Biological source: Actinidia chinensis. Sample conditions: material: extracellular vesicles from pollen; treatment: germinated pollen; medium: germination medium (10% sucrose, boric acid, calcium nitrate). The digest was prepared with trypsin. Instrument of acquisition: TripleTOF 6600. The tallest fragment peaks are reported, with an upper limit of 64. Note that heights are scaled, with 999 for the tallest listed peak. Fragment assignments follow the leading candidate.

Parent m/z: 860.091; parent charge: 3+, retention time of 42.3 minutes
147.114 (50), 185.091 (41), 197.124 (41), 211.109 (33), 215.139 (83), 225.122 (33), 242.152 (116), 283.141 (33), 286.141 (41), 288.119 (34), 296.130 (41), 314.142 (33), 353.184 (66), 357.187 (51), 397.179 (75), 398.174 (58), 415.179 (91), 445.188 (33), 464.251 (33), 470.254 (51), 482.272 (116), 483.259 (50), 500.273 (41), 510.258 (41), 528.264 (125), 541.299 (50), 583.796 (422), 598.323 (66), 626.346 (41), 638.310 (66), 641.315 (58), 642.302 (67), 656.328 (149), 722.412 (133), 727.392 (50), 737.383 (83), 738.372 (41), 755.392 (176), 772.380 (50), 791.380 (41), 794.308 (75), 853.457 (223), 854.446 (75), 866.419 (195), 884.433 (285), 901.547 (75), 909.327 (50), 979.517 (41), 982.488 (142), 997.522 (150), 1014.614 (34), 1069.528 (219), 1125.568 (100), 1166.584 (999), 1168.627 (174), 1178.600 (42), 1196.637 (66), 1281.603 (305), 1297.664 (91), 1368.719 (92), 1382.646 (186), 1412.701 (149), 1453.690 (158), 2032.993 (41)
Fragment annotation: 147.114 [y(1)], 722.412 [y(6)], 853.457 [y(7)], 982.488 [y(8)], 1069.528 [y(9)], 1166.584 [y(10)], 583.796 [y(10)(2+)], 1281.603 [y(11)], 641.315 [y(11)(2+)], 1382.646 [y(12)], 1453.690 [y(13)], 791.380 [y(14)(2+)], 415.179 [b(4)], 528.264 [b(5)], 656.328 [b(6)], 755.392 [b(7)], 884.433 [b(8)], 997.522 [b(9)], 1125.568 [b(10)], 1196.637 [b(11)], 1297.664 [b(12)], 1412.701 [b(13)], 2032.993 [y(18)-H2O], 225.122 [b(2)-H2O], 397.179 [b(4)-H2O], 510.258 [b(5)-H2O], 638.310 [b(6)-H2O], 737.383 [b(7)-H2O], 738.372 [b(7)-NH3], 866.419 [b(8)-H2O], 979.517 [b(9)-H2O], 1178.600 [b(11)-H2O], 215.139 [a(2)], 500.273 [a(5)], 1168.627 [a(11)], 185.091 [int. PS], 242.152 [int. IQ], 286.141 [int. LDG], 288.119 [int. ATD]
Candidate: ELDGIQVELQATDPSEMSFDIIK
Conf.: 0.99
PTMs: none; Elemental formula: C112H180N26O41S; Theoretical neutral mass: 2577.2520 Da; Explained intensity: 80%; Cleavages seen: 15 of 22; Measured neutral mass: 2577.251 Da; Residues the ladder does not order: E1-G4, S18-I22